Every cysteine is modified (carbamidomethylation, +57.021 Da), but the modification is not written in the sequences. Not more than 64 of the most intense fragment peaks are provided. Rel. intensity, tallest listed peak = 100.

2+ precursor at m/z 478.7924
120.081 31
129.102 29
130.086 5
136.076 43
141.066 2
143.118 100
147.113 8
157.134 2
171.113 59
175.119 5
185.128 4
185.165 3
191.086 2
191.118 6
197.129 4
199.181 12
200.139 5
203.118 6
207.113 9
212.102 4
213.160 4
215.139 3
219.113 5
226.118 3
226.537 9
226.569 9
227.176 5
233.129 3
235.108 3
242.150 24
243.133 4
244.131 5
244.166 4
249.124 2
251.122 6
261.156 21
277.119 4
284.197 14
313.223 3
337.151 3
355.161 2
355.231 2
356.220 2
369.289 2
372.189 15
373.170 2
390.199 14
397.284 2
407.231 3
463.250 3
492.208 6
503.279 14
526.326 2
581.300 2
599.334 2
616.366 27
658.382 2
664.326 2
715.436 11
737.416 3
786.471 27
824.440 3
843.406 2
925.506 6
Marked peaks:
147.11: y1 +K
261.16: y2 +N
390.20: y3 +E
503.28: y4 +I
616.37: y5 +L
715.44: y6 +V
786.47: y7 +A
171.11: b2 +AV
242.15: b3 +A
129.10: y1-H2O
130.09: y1-NH3
244.13: y2-NH3
372.19: y3-H2O
373.17: y3-NH3
599.33: y5-NH3
143.12: a2
185.17: internal VL-CO
199.18: internal LI-CO
213.16: internal VL
215.14: internal IE-CO
227.18: internal LI
243.13: internal IE
284.20: internal AVL
356.22: internal LIE
397.28: internal AVLI
First choice: AVAVLIENK
Estimated confidence: 99%
Theoretical neutral mass: 955.5702 Da
Explained intensity: 66%
Backbone bonds with an ion: 7 of 8
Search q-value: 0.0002
Protein's organism: Fervidobacterium pennivorans
Neutral mass: 955.570 Da
Order not fixed by the main ion series: A1-V2

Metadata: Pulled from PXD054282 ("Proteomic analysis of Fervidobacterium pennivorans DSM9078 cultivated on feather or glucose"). The sample comes from Fervidobacterium pennivorans DSM 9078. Proteins were digested with trypsin. The peptides were measured on Orbitrap Exploris 480.